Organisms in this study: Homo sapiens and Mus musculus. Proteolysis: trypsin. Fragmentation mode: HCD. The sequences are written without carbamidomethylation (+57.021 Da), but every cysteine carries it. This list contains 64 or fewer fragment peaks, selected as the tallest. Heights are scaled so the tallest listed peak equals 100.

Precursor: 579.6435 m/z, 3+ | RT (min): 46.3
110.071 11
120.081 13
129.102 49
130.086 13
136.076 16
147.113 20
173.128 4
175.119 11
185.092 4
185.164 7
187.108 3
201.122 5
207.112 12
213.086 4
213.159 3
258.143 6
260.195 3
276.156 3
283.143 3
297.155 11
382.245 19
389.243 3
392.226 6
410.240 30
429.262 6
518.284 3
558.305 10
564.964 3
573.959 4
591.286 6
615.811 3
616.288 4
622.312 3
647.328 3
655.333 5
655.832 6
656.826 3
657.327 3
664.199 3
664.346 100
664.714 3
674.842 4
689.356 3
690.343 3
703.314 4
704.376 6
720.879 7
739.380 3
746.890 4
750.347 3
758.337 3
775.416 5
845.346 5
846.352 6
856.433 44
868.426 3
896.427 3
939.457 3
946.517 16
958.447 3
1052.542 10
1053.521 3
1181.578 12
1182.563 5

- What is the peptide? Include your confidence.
  (-17.03)-QGKIPDEELRQALEK, probability 0.99

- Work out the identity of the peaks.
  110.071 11 n/a
120.081 13 n/a
129.102 49 y1-H2O
130.086 13 y1-NH3
136.076 16 n/a
147.113 20 y1
173.128 4 n/a
175.119 11 n/a
185.092 4 int. PD-CO
185.164 7 n/a
187.108 3 n/a
201.122 5 n/a
207.112 12 n/a
213.086 4 int. PD
213.159 3 n/a
258.143 6 y2-H2O
260.195 3 n/a
276.156 3 y2
283.143 3 n/a
297.155 11 b3
382.245 19 a4
389.243 3 y3
392.226 6 b4-H2O
410.240 30 b4
429.262 6 y7++
518.284 3 n/a
558.305 10 y9++
564.964 3 n/a
573.959 4 precursor-NH3+++
591.286 6 n/a
615.811 3 y10++
616.288 4 n/a
622.312 3 b6
647.328 3 n/a
655.333 5 y11-H2O++
655.832 6 y11-NH3++
656.826 3 n/a
657.327 3 n/a
664.199 3 n/a
664.346 100 y11++
664.714 3 n/a
674.842 4 b12++
689.356 3 n/a
690.343 3 n/a
703.314 4 n/a
704.376 6 n/a
720.879 7 y12++
739.380 3 n/a
746.890 4 n/a
750.347 3 n/a
758.337 3 n/a
775.416 5 n/a
845.346 5 n/a
846.352 6 n/a
856.433 44 n/a
868.426 3 n/a
896.427 3 n/a
939.457 3 n/a
946.517 16 n/a
958.447 3 n/a
1052.542 10 n/a
1053.521 3 n/a
1181.578 12 n/a
1182.563 5 n/a